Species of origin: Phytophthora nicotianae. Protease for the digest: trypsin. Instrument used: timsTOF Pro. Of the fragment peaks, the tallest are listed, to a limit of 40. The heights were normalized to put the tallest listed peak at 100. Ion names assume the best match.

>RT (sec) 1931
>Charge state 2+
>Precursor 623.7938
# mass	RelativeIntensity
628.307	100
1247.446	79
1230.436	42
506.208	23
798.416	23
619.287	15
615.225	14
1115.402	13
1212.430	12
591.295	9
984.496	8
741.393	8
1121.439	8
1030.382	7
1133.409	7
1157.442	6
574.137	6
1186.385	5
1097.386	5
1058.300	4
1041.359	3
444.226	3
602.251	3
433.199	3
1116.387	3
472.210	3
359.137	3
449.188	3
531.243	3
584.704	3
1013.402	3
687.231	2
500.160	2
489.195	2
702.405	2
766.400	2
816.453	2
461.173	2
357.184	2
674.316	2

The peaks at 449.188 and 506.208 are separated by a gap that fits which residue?
gap=57.020; residue=glycine (G); residue mass=57.021

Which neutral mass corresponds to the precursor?
That works out to 1245.573 Da: (m/z − 1.00728) × 2.

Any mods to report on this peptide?
No reportable modification.

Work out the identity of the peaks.
y4 444.226; y6 +PS 628.307; y7 +I 741.393; y8 +G 798.416; y9 +W 984.496; b3 +FDW 449.188; b4 +G 506.208; b5 +I 619.287; a5 591.295; internal DWG 359.137

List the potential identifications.
1. FDWGIPSPDGR: 0.99

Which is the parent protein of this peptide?
Vacuolar-sorting receptor 1 (AM587_10015317, A0A0W8C7W3), residues 1045 to 1055 (shared; other genes: 3).

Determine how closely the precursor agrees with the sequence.
Using the theoretical m/z of 623.7962, one obtains an error of -3.8 ppm.

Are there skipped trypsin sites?
No.